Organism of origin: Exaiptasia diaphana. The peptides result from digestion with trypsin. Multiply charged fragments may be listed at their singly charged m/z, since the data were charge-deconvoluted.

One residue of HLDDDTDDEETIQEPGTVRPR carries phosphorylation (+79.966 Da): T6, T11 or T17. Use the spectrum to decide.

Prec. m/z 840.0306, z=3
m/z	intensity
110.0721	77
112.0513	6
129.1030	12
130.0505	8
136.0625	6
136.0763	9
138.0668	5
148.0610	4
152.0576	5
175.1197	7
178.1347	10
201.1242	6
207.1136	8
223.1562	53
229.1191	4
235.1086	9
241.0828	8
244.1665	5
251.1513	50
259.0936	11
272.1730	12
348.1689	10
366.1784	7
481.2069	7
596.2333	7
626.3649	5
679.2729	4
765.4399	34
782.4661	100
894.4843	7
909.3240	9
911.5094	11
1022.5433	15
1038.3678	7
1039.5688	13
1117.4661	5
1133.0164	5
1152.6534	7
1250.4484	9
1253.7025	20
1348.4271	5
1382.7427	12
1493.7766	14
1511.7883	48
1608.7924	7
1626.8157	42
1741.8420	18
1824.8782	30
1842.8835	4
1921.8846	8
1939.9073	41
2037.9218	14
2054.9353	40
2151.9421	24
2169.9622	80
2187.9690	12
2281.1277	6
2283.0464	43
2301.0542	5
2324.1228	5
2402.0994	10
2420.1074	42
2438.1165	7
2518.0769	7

The modification must be on T6, not on T11, to fit y11 at 1253.7025, y13 at 1511.7883 and y14 at 1626.8157. Ion evidence (y7 at 782.4661, y13 at 1511.7883 and y14 at 1626.8157) fits T6, not T17. The residue carrying it is T6: HLDDDT(ph)DDEETIQEPGTVRPR.

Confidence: secure
Interpreted peaks:
mz,ion
110.0721,imm(H)
175.1197,y1
201.1242,int TV
223.1562,a2
229.1191,int LD
241.0828,int EE-H2O
251.1513,b2
259.0936,int EE
272.1730,y2
348.1689,b3-H2O
366.1784,b3
481.2069,b4
596.2333,b5
679.2729,b6-H3PO4
765.4399,y7-NH3
782.4661,y7
894.4843,y8-NH3
909.3240,b8-H3PO4
911.5094,y8
1022.5433,y9-NH3
1038.3678,b9-H3PO4
1039.5688,y9
1152.6534,y10
1253.7025,y11
1348.4271,b11-H2O
1382.7427,y12
1493.7766,y13-H2O
1511.7883,y13
1608.7924,y14-H2O
1626.8157,y14
1741.8420,y15
1824.8782,y16-H3PO4
1939.9073,y17-H3PO4
2054.9353,y18-H3PO4
2169.9622,y19-H3PO4
2283.0464,y20-H3PO4
2518.0769,prec